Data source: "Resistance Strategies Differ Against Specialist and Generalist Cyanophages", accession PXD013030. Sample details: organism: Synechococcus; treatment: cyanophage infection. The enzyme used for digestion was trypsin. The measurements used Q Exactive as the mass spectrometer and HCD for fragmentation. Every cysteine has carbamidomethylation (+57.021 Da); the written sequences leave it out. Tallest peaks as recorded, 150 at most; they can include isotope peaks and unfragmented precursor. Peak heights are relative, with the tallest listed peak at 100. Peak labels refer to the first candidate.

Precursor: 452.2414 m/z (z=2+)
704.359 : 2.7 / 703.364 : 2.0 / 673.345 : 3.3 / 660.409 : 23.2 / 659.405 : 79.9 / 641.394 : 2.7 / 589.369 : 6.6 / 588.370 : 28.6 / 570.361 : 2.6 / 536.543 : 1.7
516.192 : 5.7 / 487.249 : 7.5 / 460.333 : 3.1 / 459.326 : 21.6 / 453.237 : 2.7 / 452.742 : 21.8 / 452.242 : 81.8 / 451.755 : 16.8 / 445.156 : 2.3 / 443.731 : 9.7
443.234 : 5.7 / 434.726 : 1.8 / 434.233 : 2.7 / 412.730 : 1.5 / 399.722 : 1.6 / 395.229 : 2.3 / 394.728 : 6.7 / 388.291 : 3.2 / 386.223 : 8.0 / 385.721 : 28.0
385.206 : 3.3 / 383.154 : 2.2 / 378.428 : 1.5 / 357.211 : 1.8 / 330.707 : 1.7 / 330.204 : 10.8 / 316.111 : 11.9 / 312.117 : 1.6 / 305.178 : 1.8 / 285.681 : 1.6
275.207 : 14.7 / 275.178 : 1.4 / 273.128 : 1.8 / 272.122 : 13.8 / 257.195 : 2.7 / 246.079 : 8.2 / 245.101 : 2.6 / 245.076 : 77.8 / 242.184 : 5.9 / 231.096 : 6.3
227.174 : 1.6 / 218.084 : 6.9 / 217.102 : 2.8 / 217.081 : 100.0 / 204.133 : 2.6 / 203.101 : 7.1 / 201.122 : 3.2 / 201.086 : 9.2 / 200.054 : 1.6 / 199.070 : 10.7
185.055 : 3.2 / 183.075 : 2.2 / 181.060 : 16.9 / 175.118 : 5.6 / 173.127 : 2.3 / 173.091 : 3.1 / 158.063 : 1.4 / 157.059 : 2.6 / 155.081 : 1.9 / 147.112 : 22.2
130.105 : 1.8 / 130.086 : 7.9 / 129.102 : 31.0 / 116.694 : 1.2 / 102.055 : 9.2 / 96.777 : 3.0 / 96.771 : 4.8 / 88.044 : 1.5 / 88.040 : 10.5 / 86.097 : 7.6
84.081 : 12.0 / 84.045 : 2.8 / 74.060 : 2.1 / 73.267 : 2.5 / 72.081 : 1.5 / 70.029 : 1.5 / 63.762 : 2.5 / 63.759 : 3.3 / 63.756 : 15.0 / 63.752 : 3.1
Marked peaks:
mz,ion
217.081,a2
452.242,precursor(2+)
659.405,y6
245.076,b2
129.102,y1-18
588.370,y5
385.721,y7-18(2+)
660.409,y6 M+1
147.112,y1
452.742,precursor(2+) M+1
459.326,y4
275.207,y2
272.122,int(AEA)
84.081,Imm-K-17
316.111,b3
330.204,y6(2+)
88.040,a1
443.731,precursor-17(2+)
102.055,Imm-E
201.086,int(EA)
246.079,b2 M+1
386.223,y7-18(2+) M+1
130.086,y1-17
86.097,Imm-L/I
218.084,a2 M+1
394.728,y7(2+)
589.369,y5 M+1
242.184,int(LK)
443.234,precursor-18(2+)
516.192,b5
385.206,int(AEAL)
388.291,y3
173.091,int(EA-28)
460.333,y4 M+1
84.045,Imm-E-18
257.195,y2-18
641.394,y6-18
570.361,y5-18
395.229,y7(2+) M+1
445.156,b4
183.075,int(EA-18)
130.105,y1-18 M+1
273.128,int(AEA) M+1
330.707,y6(2+) M+1
285.681,y5-18(2+)
Leading candidate: DEAEALKK
ID confidence: 99%
Mods: none; Chemical formula: C38H66N10O15; Calculated monoisotopic mass: 902.4709 Da; Share of listed intensity explained: 81%; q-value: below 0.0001; Residues whose order the peaks leave open: none